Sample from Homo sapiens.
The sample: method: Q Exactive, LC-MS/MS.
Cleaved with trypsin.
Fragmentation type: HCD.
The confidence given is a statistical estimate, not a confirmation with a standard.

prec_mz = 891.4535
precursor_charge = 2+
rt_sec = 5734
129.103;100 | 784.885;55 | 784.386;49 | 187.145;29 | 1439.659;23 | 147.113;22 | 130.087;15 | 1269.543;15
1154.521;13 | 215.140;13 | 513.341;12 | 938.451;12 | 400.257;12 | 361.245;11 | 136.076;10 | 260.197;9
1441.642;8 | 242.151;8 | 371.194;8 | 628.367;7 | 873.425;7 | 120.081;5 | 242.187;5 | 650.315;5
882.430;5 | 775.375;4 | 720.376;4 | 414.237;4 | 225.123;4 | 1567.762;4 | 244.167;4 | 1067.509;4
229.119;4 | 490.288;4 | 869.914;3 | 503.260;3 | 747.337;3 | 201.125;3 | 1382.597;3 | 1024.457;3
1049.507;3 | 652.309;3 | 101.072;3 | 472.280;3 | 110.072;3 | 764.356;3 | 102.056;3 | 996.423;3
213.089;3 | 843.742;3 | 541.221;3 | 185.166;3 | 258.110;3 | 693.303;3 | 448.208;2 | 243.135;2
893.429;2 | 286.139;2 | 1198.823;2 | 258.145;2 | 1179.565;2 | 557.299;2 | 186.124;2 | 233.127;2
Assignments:
  147.113 y1
  260.197 y2
  361.245 y3
  490.288 y4
  720.376 y6
  938.451 y8
  1067.509 y9
  1154.521 y10
  1269.543 y11
  1439.659 y13
  1567.762 y14
  784.386 y14++
  215.140 b2
  400.257 b4
  513.341 b5
  628.367 b6
  129.103 y1-H2O
  130.087 y1-NH3
  242.187 y2-H2O
  472.280 y4-H2O
  775.375 y14-H2O++
  187.145 a2
  882.430 parent-H2O++
  186.124 KG internal
  201.125 LN(deam)-CO internal
  229.119 LN(deam) internal
  286.139 GLN(deam) internal
  414.237 KGLN(deam) internal
  102.056 immonium E
  784.885 y14++ isotope
Sequence: TLKGLN(deam)SESMTEETLK
Confidence in the match: confident
Elemental formula: C74H128N18O30S | Calculated monoisotopic mass: 1780.8764 Da | Bond coverage: 12 of 15 | From protein: Carbamoyl-phosphate synthase [ammonia], mitochondrial (CPS1, P31327) | Protein positions: 890-905 | Organism: Homo sapiens | Stretches of unproven order: T1-L2, S9-M10, T11-E12